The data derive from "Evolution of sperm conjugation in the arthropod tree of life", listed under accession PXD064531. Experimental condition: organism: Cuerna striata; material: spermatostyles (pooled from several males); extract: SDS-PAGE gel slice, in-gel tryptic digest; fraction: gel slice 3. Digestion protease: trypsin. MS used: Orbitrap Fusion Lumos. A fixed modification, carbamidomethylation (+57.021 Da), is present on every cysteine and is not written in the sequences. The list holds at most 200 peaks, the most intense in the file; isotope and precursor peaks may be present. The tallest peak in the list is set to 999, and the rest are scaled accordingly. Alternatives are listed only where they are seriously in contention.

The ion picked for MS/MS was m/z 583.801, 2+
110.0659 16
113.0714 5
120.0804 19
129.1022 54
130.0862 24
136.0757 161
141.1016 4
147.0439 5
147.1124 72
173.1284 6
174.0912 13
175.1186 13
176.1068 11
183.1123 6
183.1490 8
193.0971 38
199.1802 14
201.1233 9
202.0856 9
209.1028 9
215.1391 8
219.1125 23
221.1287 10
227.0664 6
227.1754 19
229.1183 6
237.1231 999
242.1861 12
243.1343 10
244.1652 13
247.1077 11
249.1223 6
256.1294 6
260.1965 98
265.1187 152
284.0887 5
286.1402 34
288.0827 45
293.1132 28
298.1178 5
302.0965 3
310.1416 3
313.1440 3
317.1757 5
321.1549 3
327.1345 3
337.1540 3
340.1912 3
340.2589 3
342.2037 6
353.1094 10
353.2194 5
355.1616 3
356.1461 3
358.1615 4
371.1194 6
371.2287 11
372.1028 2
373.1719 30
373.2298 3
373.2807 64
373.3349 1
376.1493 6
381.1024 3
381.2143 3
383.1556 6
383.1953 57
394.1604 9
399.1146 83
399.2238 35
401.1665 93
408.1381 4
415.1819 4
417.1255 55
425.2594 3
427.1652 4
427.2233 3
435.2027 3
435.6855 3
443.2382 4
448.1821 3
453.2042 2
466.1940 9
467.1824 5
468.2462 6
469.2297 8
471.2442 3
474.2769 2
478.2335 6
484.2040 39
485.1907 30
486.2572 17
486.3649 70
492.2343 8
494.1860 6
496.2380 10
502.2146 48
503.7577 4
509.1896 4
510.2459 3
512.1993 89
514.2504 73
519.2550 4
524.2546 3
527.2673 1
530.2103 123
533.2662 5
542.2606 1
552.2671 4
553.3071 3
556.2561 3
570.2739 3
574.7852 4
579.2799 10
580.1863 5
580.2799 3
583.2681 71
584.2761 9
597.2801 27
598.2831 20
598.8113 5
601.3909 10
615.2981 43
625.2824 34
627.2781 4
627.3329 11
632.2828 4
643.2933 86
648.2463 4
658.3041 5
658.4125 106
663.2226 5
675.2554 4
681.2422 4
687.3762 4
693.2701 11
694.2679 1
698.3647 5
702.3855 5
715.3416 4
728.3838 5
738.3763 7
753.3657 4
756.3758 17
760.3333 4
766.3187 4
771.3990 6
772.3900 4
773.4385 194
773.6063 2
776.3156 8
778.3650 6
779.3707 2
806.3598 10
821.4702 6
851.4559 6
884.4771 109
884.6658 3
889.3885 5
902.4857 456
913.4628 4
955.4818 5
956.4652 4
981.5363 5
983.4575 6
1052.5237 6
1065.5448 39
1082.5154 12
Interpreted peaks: 147.11: y1 +K, 260.20: y2 +I, 373.28: y3 +I, 486.36: y4 +L, 601.39: y5 +D, 658.41: y6 +G, 773.44: y7 +D, 902.49: y8 +E, 1065.54: y9 +Y, 265.12: b2 +TY, 394.16: b3 +E, 509.19: b4 +D, 681.24: b6 +GD, 129.10: y1-H2O, 130.09: y1-NH3, 242.19: y2-H2O, 884.48: y8-H2O, 247.11: b2-H2O, 376.15: b3-H2O, 663.22: b6-H2O, 776.32: b7-H2O, 889.39: b8-H2O, 237.12: a2, 199.18: int LI-CO, 201.12: int DL-CO, 227.18: int LI, 229.12: int DL, 284.09: int EDG-H2O, 286.14: int GDL, 288.08: int DGD, 293.11: int YE, 302.10: int EDG, 340.26: int LII, 342.20: int DLI, 399.22: int GDLI, 401.17: int DGDL, 408.14: int YED, 417.13: int EDGD, 136.08: imm Y
Peptide: TYEDGDLIIK (confidence 0.99)
Modified residues: none | Chemical formula: C52H83N11O19 | Theoretical neutral mass: 1165.5867 Da | Intensity explained: 66% | Bonds covered: 9 of 9 | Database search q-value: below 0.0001 | Observed mass: 1165.587 Da